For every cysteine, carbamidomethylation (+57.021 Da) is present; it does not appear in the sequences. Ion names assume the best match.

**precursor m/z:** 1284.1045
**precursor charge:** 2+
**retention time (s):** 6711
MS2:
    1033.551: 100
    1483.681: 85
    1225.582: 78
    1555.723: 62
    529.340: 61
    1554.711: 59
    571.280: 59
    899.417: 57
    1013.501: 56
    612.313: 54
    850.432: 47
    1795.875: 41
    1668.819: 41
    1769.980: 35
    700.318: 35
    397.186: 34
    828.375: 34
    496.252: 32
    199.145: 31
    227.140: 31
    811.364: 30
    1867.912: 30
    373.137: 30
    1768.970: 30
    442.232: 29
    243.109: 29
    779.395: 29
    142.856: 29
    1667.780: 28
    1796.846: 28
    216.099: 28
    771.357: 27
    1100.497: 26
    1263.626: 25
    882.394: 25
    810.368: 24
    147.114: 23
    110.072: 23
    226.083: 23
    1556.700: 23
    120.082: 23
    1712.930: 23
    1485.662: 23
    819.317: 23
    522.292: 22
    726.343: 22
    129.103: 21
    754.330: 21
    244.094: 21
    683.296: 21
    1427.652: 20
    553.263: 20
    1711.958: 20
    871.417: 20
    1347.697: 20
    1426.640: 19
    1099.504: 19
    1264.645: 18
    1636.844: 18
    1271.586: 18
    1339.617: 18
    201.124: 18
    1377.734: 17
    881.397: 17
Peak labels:
612.313	y5
726.343	y6 +N
1033.551	y9 +PPL
1263.626	y11 +TE
1636.844	y14 +FLL
110.072	Imm-H
120.082	Imm-F
Sequence: CEPEDHYFLLTEPPLNPPENR, 0.90
Formula: C114H167N29O37S | Monoisotopic mass: 2566.1798 Da | Error: +5.7 ppm | Share of listed intensity explained: 13% | Bonds covered: 5 of 20 | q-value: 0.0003 | Species: Candida albicans

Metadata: Material from Candida albicans was analysed. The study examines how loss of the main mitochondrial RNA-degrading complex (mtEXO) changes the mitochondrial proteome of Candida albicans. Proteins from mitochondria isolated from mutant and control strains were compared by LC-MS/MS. The sample: material: isolated mitochondria; extract: FASP trypsin digest. The protease used was trypsin. The instrument in this experiment was LTQ Orbitrap Elite; ions were fragmented by HCD.